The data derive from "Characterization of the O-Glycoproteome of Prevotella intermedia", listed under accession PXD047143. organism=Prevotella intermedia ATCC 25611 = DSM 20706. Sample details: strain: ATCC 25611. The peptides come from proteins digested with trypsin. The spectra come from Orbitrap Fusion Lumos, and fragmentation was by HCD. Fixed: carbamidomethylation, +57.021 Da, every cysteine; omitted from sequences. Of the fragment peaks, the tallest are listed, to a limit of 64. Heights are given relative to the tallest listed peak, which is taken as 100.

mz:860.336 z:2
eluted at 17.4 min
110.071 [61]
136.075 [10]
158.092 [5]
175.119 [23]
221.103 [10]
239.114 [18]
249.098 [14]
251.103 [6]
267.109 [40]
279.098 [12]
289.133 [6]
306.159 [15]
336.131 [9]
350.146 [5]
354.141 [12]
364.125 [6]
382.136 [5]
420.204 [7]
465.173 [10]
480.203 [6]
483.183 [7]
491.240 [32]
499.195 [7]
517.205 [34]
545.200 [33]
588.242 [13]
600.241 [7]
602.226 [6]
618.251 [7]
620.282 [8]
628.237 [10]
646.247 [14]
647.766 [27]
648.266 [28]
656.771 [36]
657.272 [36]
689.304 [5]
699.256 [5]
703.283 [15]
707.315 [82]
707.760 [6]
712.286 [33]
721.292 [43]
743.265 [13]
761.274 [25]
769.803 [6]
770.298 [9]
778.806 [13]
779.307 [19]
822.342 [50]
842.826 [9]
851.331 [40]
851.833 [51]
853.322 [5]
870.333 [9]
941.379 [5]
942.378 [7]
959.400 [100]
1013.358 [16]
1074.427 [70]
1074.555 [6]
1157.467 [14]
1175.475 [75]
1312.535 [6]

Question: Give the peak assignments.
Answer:
m/z 110.07: imm(H)
m/z 136.08: imm(Y)
m/z 158.09: y1-NH3
m/z 175.12: y1
m/z 221.10: internal HT-H2O
m/z 239.11: internal HT
m/z 249.10: internal EH-H2O
m/z 251.10: a2
m/z 267.11: internal EH
m/z 279.10: b2
m/z 289.13: y2-NH3
m/z 306.16: y2
m/z 336.13: internal HTD-H2O
m/z 354.14: internal HTD
m/z 364.13: internal DEH-H2O
m/z 382.14: internal DEH
m/z 420.20: y3
m/z 480.20: y8++
m/z 483.18: internal DEHT
m/z 491.24: y4
m/z 517.21: a4
m/z 545.20: b4
m/z 588.24: y10++
m/z 618.25: a5
m/z 620.28: y5
m/z 628.24: b5-H2O
m/z 646.25: b5
m/z 647.77: y11-H2O++
m/z 648.27: y11-H2O++ isotope
m/z 656.77: y11++
m/z 657.27: y11++ isotope
m/z 689.30: y6-H2O
m/z 707.32: y6
m/z 707.76: b12++
m/z 712.29: y12-H2O++
m/z 721.29: y12++
m/z 743.27: b6-H2O
m/z 761.27: b6
m/z 769.80: y13-H2O++
m/z 770.30: y13-NH3++
m/z 778.81: y13++
m/z 779.31: y13++ isotope
m/z 822.34: y7
m/z 851.33: precursor-H2O++
m/z 851.83: precursor-H2O++ isotope
m/z 942.38: y8-NH3
m/z 959.40: y8
m/z 1013.36: b8
m/z 1074.43: y9
m/z 1157.47: y10-H2O
m/z 1175.48: y10
m/z 1312.54: y11

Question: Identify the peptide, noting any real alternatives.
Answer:
1) YDEHTDHDSEANMR | confident, 99%

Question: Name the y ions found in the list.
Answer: y1, y2, y3, y4, y5, y6, y7, y8, y9, y10, y11, y12 and y13.

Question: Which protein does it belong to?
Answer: dITP/XTP pyrophosphatase (CTI18_02915, A0A2G8IA84), residues 87 to 100; it is shared, with other genes numbering 9.

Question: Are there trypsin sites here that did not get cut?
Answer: Zero missed sites.

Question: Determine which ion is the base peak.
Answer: At m/z 959.400: y8, corresponding to the last 8 residues (HDSEANMR), charge 1+.